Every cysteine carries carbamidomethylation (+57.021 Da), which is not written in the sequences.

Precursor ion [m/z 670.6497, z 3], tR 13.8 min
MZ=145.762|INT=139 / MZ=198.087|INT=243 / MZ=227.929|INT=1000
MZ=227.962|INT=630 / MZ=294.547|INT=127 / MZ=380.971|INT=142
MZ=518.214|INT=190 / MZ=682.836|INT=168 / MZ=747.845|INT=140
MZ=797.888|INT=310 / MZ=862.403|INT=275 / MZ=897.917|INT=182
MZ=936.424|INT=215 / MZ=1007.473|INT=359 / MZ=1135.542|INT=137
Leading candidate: AGSAETESAAKATTDNSPSSK
How sure: probable
Modified residues: none
Calculated monoisotopic mass: 2008.9185 Da
Precursor mass error: +4.3 ppm
Bonds covered: 7 of 20
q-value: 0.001
Source protein: Neuromodulin (Gap43, P06837)
Residues: 126-146
Organism: Mus musculus
Order not fixed by the main ion series: A1-S3, T6-E7, S8-A10, T13-K21
Assigned peaks: {"198.09": "b3-H2O", "682.84": "y14++", "797.89": "y16++", "862.40": "y17++", "897.92": "y18++", "936.42": "y9", "1007.47": "y10", "1135.54": "y11"}

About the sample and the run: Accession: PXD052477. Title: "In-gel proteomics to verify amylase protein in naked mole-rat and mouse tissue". Species listed for the study: Mus musculus and Heterocephalus glaber. Conditions of this sample: extract: in-gel tryptic digest. Proteolytic enzyme: trypsin. Acquisition details: instrument Orbitrap Exploris 480, fragmentation HCD.